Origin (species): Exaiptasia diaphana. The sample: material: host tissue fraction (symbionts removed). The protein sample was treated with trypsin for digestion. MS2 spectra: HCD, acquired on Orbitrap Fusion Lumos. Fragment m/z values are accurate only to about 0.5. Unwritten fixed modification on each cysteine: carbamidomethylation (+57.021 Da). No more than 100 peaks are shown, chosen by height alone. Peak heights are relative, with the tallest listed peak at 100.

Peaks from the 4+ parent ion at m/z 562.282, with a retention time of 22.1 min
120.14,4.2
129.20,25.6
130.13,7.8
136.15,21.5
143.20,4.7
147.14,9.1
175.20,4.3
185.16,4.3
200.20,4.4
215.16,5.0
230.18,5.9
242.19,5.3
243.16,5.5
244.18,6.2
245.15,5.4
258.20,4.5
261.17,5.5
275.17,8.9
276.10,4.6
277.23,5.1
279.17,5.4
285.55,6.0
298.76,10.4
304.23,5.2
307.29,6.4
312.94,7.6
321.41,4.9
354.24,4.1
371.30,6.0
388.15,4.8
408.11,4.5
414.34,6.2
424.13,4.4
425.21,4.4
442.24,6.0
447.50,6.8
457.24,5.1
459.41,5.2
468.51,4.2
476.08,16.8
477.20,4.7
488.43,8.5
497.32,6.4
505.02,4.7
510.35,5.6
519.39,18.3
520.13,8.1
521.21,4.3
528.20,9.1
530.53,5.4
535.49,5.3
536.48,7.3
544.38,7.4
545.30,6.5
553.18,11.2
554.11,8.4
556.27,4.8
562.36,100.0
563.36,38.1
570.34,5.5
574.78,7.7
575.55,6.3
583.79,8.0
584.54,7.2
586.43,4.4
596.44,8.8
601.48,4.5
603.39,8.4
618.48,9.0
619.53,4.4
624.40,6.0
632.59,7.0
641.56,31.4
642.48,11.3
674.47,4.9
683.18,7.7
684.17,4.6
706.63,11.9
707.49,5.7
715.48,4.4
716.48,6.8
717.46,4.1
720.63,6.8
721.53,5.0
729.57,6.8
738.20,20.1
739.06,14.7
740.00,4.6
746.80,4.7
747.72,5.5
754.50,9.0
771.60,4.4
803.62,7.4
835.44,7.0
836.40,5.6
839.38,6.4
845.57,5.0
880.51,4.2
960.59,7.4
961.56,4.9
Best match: AKQNQALQEM(+15.99)QDELDNVKK (very strong)
PTMs: oxidation on M10
Monoisotopic mass: 2245.1009 Da
Explained intensity: 17%
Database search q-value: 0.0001
Measured neutral mass: 2245.099 Da
Stretches of unproven order: A1-K2, Q3-N4, Q8-E9, M10-Q11, N16-V17
Assignments: y1-H2O = 129.20 | y1 = 147.14 | b7 = 754.50 | y10++ = 618.48 | y2 = 275.17 | y4 = 488.43 | y5 = 603.39 | y8 = 960.59 | y13++ = 803.62 | y6 = 716.48 | b4 = 442.24 | b6-NH3 = 624.40 | b5 = 570.34 | y7 = 845.57 | y8 iso1 = 961.56 | b6++ = 321.41 | y2-NH3 = 258.20 | b2 = 200.20 | y6 iso1 = 717.46